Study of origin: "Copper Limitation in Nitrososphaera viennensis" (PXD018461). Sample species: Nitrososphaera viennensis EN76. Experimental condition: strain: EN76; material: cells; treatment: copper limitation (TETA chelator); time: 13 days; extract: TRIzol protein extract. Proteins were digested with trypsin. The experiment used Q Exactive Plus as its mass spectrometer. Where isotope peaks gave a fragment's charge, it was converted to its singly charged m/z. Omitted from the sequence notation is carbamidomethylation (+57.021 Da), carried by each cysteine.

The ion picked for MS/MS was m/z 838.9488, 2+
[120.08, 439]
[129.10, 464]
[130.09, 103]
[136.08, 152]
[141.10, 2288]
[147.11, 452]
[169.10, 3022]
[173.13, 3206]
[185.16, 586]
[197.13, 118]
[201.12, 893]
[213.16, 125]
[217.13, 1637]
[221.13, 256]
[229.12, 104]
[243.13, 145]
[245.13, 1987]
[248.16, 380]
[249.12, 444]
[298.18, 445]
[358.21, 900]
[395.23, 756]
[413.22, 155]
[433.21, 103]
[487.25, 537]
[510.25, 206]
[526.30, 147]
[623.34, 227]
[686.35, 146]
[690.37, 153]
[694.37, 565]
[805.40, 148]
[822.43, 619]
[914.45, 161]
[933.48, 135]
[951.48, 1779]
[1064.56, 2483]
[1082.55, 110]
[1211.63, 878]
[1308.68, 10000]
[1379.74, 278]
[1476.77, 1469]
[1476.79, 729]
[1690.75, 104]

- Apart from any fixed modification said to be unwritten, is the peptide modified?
  None to report.

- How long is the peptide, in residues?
  Residue count: 15.

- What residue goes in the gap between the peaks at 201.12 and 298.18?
  The spacing comes out at 97.06. That corresponds to proline (P), residue mass 97.05.

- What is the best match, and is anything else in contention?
  SIPAPFLEQALDFTK, probability 0.99

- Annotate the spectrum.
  [(120.08, "imm F"), (129.10, "y1-H2O"), (130.09, "y1-NH3"), (141.10, "internal PA-CO"), (147.11, "y1"), (169.10, "internal PA"), (173.13, "a2"), (201.12, "b2"), (217.13, "internal PF-CO"), (221.13, "internal FT-CO"), (229.12, "internal LD"), (243.13, "internal LE"), (245.13, "internal PF"), (248.16, "y2"), (249.12, "internal FT"), (298.18, "b3"), (358.21, "internal PFL"), (395.23, "y3"), (413.22, "internal PAPF"), (487.25, "internal PFLE"), (510.25, "y4"), (526.30, "internal PAPFL"), (623.34, "y5"), (686.35, "internal PFLEQA"), (690.37, "y12(2+)"), (694.37, "y6"), (805.40, "y7-NH3"), (822.43, "y7"), (951.48, "y8"), (1064.56, "y9"), (1211.63, "y10"), (1308.68, "y11"), (1476.77, "y13")]

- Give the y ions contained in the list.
  y1, y2, y3, y4, y5, y6, y7, y8, y9, y10, y11, y12 and y13.